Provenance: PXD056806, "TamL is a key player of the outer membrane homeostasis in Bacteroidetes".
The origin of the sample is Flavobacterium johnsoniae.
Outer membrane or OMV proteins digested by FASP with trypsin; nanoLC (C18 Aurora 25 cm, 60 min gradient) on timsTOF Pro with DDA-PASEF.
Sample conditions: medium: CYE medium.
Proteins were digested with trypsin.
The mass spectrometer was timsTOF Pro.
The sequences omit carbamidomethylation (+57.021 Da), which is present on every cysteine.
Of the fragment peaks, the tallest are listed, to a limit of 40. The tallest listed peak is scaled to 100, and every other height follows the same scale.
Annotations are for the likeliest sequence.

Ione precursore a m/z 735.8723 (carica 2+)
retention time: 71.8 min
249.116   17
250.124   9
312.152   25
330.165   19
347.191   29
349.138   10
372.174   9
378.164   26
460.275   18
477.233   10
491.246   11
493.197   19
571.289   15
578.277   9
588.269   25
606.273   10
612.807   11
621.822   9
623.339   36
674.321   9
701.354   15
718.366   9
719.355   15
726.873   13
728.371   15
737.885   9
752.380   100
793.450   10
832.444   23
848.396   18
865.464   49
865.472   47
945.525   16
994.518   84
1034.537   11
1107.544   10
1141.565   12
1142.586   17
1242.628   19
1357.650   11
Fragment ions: 312.152 [b3-H2O], 330.165 [b3], 347.191 [y3], 372.174 [EIE internal], 378.164 [TFE internal], 460.275 [y4], 477.233 [b4], 491.246 [TFEI internal], 571.289 [y9++], 578.277 [a5], 588.269 [b5-H2O], 606.273 [b5], 612.807 [y10-H2O++], 621.822 [y10++], 623.339 [y5], 701.354 [b6-H2O], 719.355 [b6], 726.873 [parent-H2O++], 752.380 [y6], 848.396 [b7], 865.464 [y7], 994.518 [y8], 1141.565 [y9], 1242.628 [y10], 1357.650 [y11]
Best match: LDTFEIEYIAEK
Probability: 0.99
Lower-ranked matches: none
Modified residues: none; Molecular formula: C68H103N13O23; Monoisotopic mass: 1469.7290 Da; Precursor mass error: +0.7 ppm; Backbone bonds with an ion: 9 of 11; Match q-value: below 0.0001; Protein: Phenylacetate-CoA ligase (SAMN05444388_101906, A0A1M5HL63)